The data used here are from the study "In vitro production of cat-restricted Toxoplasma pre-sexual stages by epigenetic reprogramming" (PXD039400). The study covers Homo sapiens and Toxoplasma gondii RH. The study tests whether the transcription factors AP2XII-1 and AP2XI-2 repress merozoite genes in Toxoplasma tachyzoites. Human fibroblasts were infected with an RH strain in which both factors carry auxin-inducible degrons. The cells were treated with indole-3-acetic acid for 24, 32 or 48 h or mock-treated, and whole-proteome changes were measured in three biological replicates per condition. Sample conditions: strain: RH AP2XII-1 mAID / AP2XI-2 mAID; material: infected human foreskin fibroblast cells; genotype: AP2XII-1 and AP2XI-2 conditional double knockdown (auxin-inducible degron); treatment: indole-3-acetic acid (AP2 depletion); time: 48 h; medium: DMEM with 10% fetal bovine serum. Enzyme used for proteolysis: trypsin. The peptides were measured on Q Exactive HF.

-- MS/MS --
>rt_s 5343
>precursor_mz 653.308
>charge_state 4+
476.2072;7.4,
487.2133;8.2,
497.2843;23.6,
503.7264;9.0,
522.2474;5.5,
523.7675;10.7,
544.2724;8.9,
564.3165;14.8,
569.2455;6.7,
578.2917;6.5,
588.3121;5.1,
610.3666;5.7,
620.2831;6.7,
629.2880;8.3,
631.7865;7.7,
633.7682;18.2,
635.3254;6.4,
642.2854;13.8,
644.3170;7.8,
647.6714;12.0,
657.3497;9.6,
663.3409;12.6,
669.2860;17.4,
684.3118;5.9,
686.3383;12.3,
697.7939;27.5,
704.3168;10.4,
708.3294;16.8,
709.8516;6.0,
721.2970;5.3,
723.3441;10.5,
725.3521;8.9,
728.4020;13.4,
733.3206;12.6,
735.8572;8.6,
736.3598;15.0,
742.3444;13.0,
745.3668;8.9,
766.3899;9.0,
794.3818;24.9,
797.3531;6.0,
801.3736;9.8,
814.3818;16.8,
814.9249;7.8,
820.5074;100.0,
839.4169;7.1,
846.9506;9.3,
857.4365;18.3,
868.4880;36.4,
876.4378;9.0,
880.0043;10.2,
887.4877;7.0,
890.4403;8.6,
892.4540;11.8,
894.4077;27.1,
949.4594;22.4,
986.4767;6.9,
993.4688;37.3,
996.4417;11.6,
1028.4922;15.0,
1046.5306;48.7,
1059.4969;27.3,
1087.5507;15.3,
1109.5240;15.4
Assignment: SVEMHH(cam)EVMEQAVPGDNVGFNVK
Posterior probability: 20%
Next best: SVEMH(cam)HEVMEQAVPGDNVGFNVK (15%); something unlisted (65%)
Observed mass: 2609.203 Da
Peak labels (top candidate): 503.7264 b(8)^2, 523.7675 y(10)^2, 564.3165 y(5), 569.2455 b(9)^2, 633.7682 b(10)^2, 697.7939 b(11)^2, 733.3206 b(12)^2, 794.3818 y(15)-NH3^2, 892.4540 y(8), 1046.5306 y(10)